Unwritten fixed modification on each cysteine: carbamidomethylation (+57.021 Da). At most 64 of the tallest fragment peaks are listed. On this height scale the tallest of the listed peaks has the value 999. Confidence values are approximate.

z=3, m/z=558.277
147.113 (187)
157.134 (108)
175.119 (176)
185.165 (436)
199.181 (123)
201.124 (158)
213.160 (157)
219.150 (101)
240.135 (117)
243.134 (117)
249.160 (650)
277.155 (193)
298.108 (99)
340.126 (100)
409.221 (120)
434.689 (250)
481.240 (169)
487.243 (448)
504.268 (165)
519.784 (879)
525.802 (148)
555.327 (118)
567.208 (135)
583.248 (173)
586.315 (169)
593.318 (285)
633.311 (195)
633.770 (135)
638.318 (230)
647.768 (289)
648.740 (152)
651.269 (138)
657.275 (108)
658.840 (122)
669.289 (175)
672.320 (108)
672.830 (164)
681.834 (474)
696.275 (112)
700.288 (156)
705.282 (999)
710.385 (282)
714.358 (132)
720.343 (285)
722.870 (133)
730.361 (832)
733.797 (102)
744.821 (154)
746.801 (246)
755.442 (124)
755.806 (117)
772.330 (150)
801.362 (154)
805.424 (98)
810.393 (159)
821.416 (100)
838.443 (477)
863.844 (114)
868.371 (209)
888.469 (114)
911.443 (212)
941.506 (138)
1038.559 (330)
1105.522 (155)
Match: NNQMFPGESLAHSIK [99%]
Calculated monoisotopic mass: 1671.8039 Da | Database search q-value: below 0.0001 | Order not shown by the fragments: G7-E8, S9-L10, A11-I14
Annotation:
147.113 (187) <y1>
157.134 (108) <none>
175.119 (176) <none>
185.165 (436) <none>
199.181 (123) <none>
201.124 (158) <none>
213.160 (157) <none>
219.150 (101) <none>
240.135 (117) <none>
243.134 (117) <none>
249.160 (650) <none>
277.155 (193) <none>
298.108 (99) <none>
340.126 (100) <b3-NH3>
409.221 (120) <none>
434.689 (250) <none>
481.240 (169) <none>
487.243 (448) <none>
504.268 (165) <none>
519.784 (879) <y10^2>
525.802 (148) <none>
555.327 (118) <y5>
567.208 (135) <none>
583.248 (173) <none>
586.315 (169) <none>
593.318 (285) <y11^2>
633.311 (195) <none>
633.770 (135) <none>
638.318 (230) <none>
647.768 (289) <none>
648.740 (152) <none>
651.269 (138) <none>
657.275 (108) <none>
658.840 (122) <y12^2>
669.289 (175) <none>
672.320 (108) <none>
672.830 (164) <none>
681.834 (474) <none>
696.275 (112) <none>
700.288 (156) <none>
705.282 (999) <none>
710.385 (282) <none>
714.358 (132) <y13-NH3^2>
720.343 (285) <none>
722.870 (133) <y13^2>
730.361 (832) <none>
733.797 (102) <none>
744.821 (154) <none>
746.801 (246) <none>
755.442 (124) <y7>
755.806 (117) <none>
772.330 (150) <none>
801.362 (154) <none>
805.424 (98) <none>
810.393 (159) <none>
821.416 (100) <none>
838.443 (477) <none>
863.844 (114) <none>
868.371 (209) <none>
888.469 (114) <none>
911.443 (212) <none>
941.506 (138) <y9>
1038.559 (330) <y10>
1105.522 (155) <none>

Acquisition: The sample was obtained from Cricetulus griseus. Sample details: strain: CHO-K1GS (non-antibody producing); material: cell pellet; medium: CD FortiCHO with 4 mM L-glutamine; treatment: cycloheximide before harvest; dose: 100 µg/ml for 5 min; time: 96 h (exponential phase). The protease used was trypsin. Mass spectrometer Orbitrap Eclipse, fragmentation HCD.